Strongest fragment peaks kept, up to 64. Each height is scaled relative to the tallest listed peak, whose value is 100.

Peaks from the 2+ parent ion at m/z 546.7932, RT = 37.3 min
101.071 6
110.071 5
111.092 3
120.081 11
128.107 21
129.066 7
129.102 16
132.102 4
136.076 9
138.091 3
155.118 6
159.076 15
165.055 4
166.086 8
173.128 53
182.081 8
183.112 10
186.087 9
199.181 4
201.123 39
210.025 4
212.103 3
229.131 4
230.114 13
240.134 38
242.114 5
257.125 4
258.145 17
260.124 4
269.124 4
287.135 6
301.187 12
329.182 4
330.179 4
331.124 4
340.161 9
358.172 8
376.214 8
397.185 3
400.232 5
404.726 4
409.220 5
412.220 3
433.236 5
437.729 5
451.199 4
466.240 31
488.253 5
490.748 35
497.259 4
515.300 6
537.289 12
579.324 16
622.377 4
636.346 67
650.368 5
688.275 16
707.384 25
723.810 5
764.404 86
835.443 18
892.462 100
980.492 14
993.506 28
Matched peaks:
m/z 182.081: y1
m/z 409.220: y3
m/z 466.240: y4
m/z 579.324: y5
m/z 636.346: y6
m/z 707.384: y7
m/z 764.404: y8
m/z 835.443: y9
m/z 892.462: y10
m/z 993.506: y11
m/z 497.259: y11(2+)
m/z 201.123: b2
m/z 258.145: b3
m/z 329.182: b4
m/z 488.253: y11-H2O(2+)
m/z 183.112: b2-H2O
m/z 240.134: b3-H2O
m/z 412.220: b10-NH3(2+)
m/z 173.128: a2
m/z 301.187: a4
m/z 101.071: internal GA-CO
m/z 129.066: internal GA
m/z 159.076: internal TG
m/z 186.087: internal GAG
m/z 212.103: internal TGA-H2O
m/z 230.114: internal TGA
m/z 257.125: internal GAGA
m/z 287.135: internal TGAG
m/z 136.076: immonium Y
Proposed peptide: VTGAGAGLGRAY (high)
Mods: none
Chemical formula: C47H77N15O15
Theoretical neutral mass: 1091.5724 Da
Precursor mass error: -0.5 ppm
Share of listed intensity explained: 71%
Organism: Homo sapiens

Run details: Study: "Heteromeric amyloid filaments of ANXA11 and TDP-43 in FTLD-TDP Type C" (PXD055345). The specimen is from Homo sapiens. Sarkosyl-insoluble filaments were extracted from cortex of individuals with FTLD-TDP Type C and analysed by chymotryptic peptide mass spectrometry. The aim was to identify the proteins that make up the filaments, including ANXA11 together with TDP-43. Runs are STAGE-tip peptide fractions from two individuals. Sample details: material: prefrontal cortex, sarkosyl-insoluble filament extract; clinical group: FTLD-TDP type C; extract: sarkosyl-insoluble, chymotrypsin digest; fraction: 2. Digestion of the proteins employed chymotrypsin. Measured on Q Exactive Plus (HCD).